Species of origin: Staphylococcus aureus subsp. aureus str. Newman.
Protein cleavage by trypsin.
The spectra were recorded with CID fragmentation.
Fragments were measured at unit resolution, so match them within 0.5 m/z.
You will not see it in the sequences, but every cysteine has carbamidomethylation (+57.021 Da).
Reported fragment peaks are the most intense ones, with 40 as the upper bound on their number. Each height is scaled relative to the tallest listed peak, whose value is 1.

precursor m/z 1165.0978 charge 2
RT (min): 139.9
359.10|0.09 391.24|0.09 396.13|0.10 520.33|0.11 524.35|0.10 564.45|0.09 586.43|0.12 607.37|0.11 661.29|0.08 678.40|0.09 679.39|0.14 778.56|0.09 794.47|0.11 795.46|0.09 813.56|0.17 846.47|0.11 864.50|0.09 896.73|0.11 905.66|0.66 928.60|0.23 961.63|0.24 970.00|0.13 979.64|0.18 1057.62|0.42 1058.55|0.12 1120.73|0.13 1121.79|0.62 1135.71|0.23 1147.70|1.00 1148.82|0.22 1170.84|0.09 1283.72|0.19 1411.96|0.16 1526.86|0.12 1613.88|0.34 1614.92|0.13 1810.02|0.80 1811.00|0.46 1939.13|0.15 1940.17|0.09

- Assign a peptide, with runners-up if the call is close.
  NYIEPVSDQIIEDNLGGIFGK(+8.01), probability 0.99

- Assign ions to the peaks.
  b3: 391.24
b4: 520.33
y6: 586.43
y8: 813.56
y17-H2O++: 896.73
y17++: 905.66
y9: 928.60
y18++: 970.00
y10: 1057.62
y10 M+1: 1058.55
y11: 1170.84
y12: 1283.72
y13: 1411.96
y14: 1526.86
y15: 1613.88
y15 M+1: 1614.92
y17: 1810.02
y17 M+1: 1811.00
y18: 1939.13
y18 M+1: 1940.17